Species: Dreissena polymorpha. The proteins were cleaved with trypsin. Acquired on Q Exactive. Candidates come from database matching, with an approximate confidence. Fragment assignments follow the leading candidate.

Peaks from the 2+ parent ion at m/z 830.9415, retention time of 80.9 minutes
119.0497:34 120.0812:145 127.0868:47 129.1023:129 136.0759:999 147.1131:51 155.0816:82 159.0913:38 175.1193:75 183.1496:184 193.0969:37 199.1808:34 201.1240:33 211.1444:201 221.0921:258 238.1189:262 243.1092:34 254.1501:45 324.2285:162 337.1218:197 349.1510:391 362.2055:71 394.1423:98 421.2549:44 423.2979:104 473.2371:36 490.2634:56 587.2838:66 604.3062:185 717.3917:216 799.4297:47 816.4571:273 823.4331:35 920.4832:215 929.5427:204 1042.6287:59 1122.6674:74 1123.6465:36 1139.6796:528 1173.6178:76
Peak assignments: {"147.1131": "y(1) +K", "362.2055": "y(3) +NT", "490.2634": "y(4) +Q", "604.3062": "y(5) +N", "717.3917": "y(6) +L", "816.4571": "y(7) +V", "929.5427": "y(8) +I", "1042.6287": "y(9) +I", "1139.6796": "y(10) +P", "337.1218": "b(2) +[Acetyl]-MY", "394.1423": "b(3) +G", "129.1023": "y(1)-H2O", "473.2371": "y(4)-NH3", "587.2838": "y(5)-NH3", "799.4297": "y(7)-NH3", "183.1496": "int. PI-CO", "193.0969": "int. YG-CO", "211.1444": "int. PI", "221.0921": "int. YG", "243.1092": "int. NQ", "324.2285": "int. PII", "349.1510": "int. YGQ", "423.2979": "int. PIIV", "136.0759": "imm(Y)"}
ID: [Acetyl]-MYGQPIIVLNQNTK 99%
Formula: C74H121N19O22S
Calculated mass: 1659.8654 Da
Mass error: +1.8 ppm
Explained intensity: 78%
Backbone bonds with an ion: 11 of 13
Precursor neutral mass: 1659.868 Da